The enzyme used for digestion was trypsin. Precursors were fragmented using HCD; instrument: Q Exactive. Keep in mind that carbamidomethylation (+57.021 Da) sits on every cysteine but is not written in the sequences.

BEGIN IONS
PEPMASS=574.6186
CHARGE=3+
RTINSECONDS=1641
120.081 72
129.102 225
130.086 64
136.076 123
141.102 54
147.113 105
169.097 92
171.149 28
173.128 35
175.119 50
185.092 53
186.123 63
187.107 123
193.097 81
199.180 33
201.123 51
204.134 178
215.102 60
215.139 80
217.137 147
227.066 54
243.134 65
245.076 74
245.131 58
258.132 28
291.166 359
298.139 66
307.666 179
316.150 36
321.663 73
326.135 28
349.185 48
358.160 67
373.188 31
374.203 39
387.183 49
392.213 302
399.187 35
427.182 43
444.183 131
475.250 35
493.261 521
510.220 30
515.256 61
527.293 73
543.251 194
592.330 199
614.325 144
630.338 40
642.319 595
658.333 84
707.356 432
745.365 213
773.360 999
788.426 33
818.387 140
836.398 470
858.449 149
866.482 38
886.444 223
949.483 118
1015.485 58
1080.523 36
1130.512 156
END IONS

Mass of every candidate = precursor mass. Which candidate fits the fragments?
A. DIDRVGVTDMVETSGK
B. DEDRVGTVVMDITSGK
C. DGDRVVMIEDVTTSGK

C, i.e. DGDRVVMIEDVTTSGK.

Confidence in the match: secure, 99%
Peak annotations: 129.102 -> y1-H2O | 130.086 -> y1-NH3 | 147.113 -> y1 | 173.128 -> VT-CO internal | 186.123 -> y2-H2O | 187.107 -> y2-NH3 | 201.123 -> VT internal | 204.134 -> y2 | 215.102 -> DV internal | 215.139 -> IE-CO internal | 217.137 -> MI-CO internal | 227.066 -> ED-H2O internal | 243.134 -> IE internal | 245.076 -> ED internal | 245.131 -> MI internal | 291.166 -> y3 | 298.139 -> DVT-H2O internal | 316.150 -> DVT internal | 321.663 -> b6^2+ | 358.160 -> IED internal | 374.203 -> y4-H2O | 387.183 -> b7^2+ | 392.213 -> y4 | 444.183 -> b4 | 475.250 -> y9^2+ | 493.261 -> y5 | 515.256 -> a5 | 543.251 -> b5 | 592.330 -> y6 | 614.325 -> a6 | 642.319 -> b6 | 707.356 -> y7 | 745.365 -> a7 | 773.360 -> b7 | 818.387 -> y8-H2O | 836.398 -> y8 | 858.449 -> a8 | 886.444 -> b8 | 949.483 -> y9 | 1015.485 -> b9 | 1080.523 -> y10 | 1130.512 -> b10